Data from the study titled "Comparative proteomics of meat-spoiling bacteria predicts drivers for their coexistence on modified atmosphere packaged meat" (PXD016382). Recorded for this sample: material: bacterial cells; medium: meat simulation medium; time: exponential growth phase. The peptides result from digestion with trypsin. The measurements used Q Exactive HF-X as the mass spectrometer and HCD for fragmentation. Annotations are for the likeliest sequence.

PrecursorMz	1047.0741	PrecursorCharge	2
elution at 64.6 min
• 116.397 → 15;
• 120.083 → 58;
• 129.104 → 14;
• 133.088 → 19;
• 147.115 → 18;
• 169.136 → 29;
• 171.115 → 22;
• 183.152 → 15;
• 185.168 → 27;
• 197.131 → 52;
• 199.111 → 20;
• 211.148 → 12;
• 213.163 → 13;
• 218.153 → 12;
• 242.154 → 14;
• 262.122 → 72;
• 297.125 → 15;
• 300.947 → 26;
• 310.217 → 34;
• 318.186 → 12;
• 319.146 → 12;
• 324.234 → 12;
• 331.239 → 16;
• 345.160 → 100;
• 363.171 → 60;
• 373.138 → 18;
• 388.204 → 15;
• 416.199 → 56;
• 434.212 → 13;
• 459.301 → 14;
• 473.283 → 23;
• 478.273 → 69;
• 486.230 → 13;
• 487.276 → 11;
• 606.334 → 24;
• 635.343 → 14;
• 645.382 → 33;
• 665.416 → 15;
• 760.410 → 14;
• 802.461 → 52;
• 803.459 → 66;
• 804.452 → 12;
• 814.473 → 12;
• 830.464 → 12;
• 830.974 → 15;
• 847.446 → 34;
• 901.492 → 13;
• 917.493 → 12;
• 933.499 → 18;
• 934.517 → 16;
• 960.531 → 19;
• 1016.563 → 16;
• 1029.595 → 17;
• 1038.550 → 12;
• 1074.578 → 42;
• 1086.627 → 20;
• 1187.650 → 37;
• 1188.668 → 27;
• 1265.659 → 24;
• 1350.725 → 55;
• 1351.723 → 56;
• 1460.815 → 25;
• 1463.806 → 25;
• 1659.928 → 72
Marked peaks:
mz,ion
120.08,imm. F
129.10,y1-H2O
147.12,y1
169.14,internal PV-CO
185.17,internal VI-CO
197.13,internal PV
213.16,internal VI
218.15,y2
242.15,internal QL
262.12,b2
310.22,internal PVI
331.24,y3
345.16,b3-H2O
363.17,b3
416.20,b4-H2O
434.21,b4
459.30,y4
473.28,internal PVIY
645.38,y5
760.41,y6
830.46,y14²⁺
847.45,y7
960.53,y8
1038.55,parent-NH3²⁺
1074.58,y9
1187.65,y10
1350.73,y11
1351.72,y11 13C
1463.81,y12
1659.93,y14
ID: FNTAPVIYLNLSDWQLAK
Confidence: 99%
Could also be: none in contention
PTMs: none
Elemental formula: C99H149N23O27
Monoisotopic mass: 2092.0993 Da
Precursor error: +16.4 ppm
Observed mass: 2092.134 Da
Order not fixed by the main ion series: F1-N2, P5-V6